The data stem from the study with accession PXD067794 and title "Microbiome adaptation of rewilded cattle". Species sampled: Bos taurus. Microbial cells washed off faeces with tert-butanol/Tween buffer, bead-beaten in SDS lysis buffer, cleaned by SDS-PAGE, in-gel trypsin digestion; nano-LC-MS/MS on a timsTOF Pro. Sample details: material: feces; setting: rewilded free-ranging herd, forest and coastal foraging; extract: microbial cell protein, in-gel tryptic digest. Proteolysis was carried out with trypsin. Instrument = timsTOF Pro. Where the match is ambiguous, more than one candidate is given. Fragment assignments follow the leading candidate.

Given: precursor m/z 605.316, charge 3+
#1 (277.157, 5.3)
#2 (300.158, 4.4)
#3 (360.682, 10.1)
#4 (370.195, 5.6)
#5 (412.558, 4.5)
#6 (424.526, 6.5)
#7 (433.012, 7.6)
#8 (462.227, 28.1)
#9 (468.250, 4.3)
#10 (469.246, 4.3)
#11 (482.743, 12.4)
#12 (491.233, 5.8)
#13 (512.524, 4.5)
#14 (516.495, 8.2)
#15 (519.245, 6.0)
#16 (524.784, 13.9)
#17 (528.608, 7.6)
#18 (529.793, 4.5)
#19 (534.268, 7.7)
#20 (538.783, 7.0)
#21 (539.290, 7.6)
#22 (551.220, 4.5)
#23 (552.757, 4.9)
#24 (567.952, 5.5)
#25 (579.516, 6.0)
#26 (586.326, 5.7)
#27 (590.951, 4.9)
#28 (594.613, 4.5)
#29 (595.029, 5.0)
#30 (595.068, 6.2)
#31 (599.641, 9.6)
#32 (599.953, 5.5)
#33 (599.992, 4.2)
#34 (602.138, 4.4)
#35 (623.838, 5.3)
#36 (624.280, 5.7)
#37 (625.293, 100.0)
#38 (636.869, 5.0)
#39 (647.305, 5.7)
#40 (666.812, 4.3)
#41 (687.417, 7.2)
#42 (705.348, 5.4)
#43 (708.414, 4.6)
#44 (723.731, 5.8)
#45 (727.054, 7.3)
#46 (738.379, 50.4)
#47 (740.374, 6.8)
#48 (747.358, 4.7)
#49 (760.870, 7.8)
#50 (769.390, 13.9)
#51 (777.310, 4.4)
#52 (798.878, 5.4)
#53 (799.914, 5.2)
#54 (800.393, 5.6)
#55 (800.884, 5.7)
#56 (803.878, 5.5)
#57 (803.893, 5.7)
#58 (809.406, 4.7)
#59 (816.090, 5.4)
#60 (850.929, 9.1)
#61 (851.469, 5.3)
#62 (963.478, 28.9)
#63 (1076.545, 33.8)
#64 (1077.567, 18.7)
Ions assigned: 625.293 y5, 738.379 y6, 1076.545 b9, 963.478 b8, 462.227 y4, 769.390 y13²⁺, 360.682 y6-H2O²⁺, 599.641 prec-NH3³⁺, 850.929 y14²⁺, 760.870 y13-NH3²⁺, 539.290 b9²⁺ isotope, 538.783 b9²⁺, 586.326 b10-H2O²⁺, 277.157 b2, 851.469 y7
Matches:
1. LYNTKDDLLLYTN[Deamidated]AR, probability 80%
Measured neutral mass: 1812.926 Da